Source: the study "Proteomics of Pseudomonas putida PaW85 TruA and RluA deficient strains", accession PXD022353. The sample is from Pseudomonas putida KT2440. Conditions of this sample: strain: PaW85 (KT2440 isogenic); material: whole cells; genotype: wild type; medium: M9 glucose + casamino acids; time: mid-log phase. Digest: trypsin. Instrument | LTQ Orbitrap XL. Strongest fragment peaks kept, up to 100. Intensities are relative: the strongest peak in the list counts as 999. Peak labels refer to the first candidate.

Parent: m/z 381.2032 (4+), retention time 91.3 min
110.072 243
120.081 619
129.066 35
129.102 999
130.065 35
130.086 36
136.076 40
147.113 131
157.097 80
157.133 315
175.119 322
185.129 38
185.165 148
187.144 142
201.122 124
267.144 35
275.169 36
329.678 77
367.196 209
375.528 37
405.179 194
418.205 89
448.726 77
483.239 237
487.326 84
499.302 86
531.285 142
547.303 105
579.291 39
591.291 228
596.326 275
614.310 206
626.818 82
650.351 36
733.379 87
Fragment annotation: 175.119 [y1 +R]; 483.239 [y4 +GNH]; 596.326 [y5 +L]; 733.379 [y6 +H]; 367.196 [y6^2]; 448.726 [y7^2 +Y]; 375.528 [y9^3 +EV]; 591.291 [y10^2 +G]; 626.818 [y11^2 +A]; 418.205 [y11^3]; 157.097 [b2 +GV]; 579.291 [y5-NH3]; 129.102 [a2]; 129.066 [internal AG]; 157.133 [internal IA-CO]; 185.129 [internal IA]; 110.072 [H immonium]; 136.076 [Y immonium]
Best candidate: GVIAGEVYHLGNHR [almost certain, 99%]
Mods: none
Precursor mass error: -0.7 ppm
Cleavages seen: 9 of 13
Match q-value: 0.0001
From protein: P-type Zn(2+) transporter (cadA-III, Q88CP1)
Organism: Pseudomonas putida
Neutral mass: 1520.784 Da
Order not shown by the fragments: G1-V2, E6-V7, G11-H13